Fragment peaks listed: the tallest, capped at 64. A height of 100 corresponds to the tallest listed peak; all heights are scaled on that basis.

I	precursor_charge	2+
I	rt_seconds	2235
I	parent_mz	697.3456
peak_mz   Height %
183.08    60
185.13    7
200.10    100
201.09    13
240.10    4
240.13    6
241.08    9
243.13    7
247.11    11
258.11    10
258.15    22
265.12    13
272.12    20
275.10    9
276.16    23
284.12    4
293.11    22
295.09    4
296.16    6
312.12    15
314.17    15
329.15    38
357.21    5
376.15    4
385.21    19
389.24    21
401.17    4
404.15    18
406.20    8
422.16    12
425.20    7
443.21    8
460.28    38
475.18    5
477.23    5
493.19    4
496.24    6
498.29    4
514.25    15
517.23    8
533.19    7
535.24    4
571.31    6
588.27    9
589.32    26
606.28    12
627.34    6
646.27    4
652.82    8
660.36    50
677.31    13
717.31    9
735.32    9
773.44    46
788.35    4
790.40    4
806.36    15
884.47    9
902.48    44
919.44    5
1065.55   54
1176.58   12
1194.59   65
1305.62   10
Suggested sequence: AQEYELAEAIEK
Match probability: 99%
PTMs: none | Precursor error: -0.5 ppm | Backbone bonds with an ion: 9 of 11 | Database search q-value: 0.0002 | From protein: Large ribosomal subunit protein uL1 (rplA, Q8KG18) | Protein's organism: Chlorobaculum tepidum | Order not fixed by the main ion series: A1-Q2, E11-K12
Explained peaks: b2 at 200.10, y10 at 1194.59, b2-NH3 at 183.08, y9 at 1065.55, y6 at 660.36, y7 at 773.44, y8 at 902.48, b3 at 329.15, y4 at 460.28, y5 at 589.32, y2 at 276.16, y2-H2O at 258.15, internal EY at 293.11, y3 at 389.24, internal AEA at 272.12, internal LAEA at 385.21, internal EYE-H2O at 404.15, b3-NH3 at 312.12, internal ELA at 314.17, internal EY-CO at 265.12, internal AE at 201.09, internal EYE at 422.16, y10-H2O at 1176.58, y11-NH3 at 1305.62, internal QE at 258.11, y8-H2O at 884.47, b6-NH3 at 717.31, internal EY-H2O at 275.10, y11-H2O²⁺ at 652.82, internal YEL at 406.20, internal ELAE at 443.21, internal EL at 243.13, internal LA at 185.13, y5-H2O at 571.31, internal ELA-H2O at 296.16, internal YELA at 477.23, b4-NH3 at 475.18, internal EYEL at 535.24, b7-NH3 at 788.35, internal QE-H2O at 240.10

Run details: The sample was taken from Chlorobaculum tepidum TLS. Enzyme used for proteolysis: trypsin. Peptide fragmentation: HCD.